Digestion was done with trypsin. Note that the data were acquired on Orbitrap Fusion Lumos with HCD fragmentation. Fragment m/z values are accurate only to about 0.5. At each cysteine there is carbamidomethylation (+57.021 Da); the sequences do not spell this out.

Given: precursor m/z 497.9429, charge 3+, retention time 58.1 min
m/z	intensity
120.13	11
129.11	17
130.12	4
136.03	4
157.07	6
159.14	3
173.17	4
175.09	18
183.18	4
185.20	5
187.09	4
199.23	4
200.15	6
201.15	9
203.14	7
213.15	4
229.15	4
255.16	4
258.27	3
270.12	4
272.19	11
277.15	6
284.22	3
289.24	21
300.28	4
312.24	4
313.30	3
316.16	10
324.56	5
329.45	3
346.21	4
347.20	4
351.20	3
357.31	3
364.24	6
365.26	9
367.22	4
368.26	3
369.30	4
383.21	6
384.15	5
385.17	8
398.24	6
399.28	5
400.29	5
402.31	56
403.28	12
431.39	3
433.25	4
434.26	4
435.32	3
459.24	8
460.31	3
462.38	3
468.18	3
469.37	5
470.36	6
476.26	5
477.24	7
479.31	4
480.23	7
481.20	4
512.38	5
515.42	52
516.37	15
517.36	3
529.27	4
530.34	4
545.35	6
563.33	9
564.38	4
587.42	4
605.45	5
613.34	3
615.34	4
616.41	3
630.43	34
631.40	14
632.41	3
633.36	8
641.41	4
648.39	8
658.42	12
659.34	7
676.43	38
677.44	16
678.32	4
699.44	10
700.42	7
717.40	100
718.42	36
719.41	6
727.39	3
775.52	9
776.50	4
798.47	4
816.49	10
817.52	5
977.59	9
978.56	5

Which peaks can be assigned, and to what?
175.09  y1
289.24  y2
402.31  y3
515.42  y4
630.43  y5
717.40  y6
816.49  y7
200.15  b2
347.20  b3
476.26  b4
563.33  b5
676.43  b6
775.52  b7
977.59  b9
272.19  y2-NH3
699.44  y6-H2O
183.18  b2-NH3
459.24  b4-NH3
545.35  b5-H2O
658.42  b6-H2O
120.13  immonium F
403.28  y3 iso1
516.37  y4 iso1
631.40  y5 iso1
659.34  b6-H2O iso1
677.44  b6 iso1
718.42  y6 iso1
776.50  b7 iso1
817.52  y7 iso1
978.56  b9 iso1

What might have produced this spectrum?
AKFESLVSDLINR
Posterior probability: 99%

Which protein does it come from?
Stress-70 protein, mitochondrial (A0A913WPM3), residues 355 to 367.

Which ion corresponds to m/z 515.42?
The ion y4 gives the peak at m/z 515.42; it corresponds to the last 4 residues (LINR), charge 1+.

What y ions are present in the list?
y1, y2, y3, y4, y5, y6 and y7.

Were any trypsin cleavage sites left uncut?
1 found, after K2.